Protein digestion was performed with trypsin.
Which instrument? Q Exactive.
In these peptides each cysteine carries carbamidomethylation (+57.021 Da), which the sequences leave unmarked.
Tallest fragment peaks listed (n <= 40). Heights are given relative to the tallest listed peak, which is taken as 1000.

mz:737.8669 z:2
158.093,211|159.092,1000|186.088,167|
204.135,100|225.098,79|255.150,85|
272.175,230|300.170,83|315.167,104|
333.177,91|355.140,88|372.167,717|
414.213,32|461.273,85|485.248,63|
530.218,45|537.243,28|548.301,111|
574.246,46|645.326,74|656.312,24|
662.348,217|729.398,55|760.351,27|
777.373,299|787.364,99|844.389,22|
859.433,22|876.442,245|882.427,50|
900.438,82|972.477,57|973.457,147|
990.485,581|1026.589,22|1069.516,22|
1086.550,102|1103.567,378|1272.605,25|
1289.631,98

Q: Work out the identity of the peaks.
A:
  204.135 y2 +GK
  333.177 y3 +E
  461.273 y4 +K
  548.301 y5 +S
  662.348 y6 +N
  777.373 y7 +D
  876.442 y8 +V
  990.485 y9 +N
  1103.567 y10 +L
  645.326 y11²⁺ +W
  186.088 b2 +NA
  372.167 b3 +W
  485.248 b4 +L
  315.167 y3-H2O
  760.351 y7-NH3
  972.477 y9-H2O
  973.457 y9-NH3
  1086.550 y10-NH3
  355.140 b3-NH3
  158.093 a2
  272.175 int WL-CO
  300.170 int WL
  414.213 int WLN
  159.092 Imm-W

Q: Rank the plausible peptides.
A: NAWLNVDNSKEGK (prob. 99%)

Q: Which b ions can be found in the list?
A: b2, b3 and b4.

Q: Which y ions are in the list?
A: y2, y3, y4, y5, y6, y7, y8, y9, y10 and y11.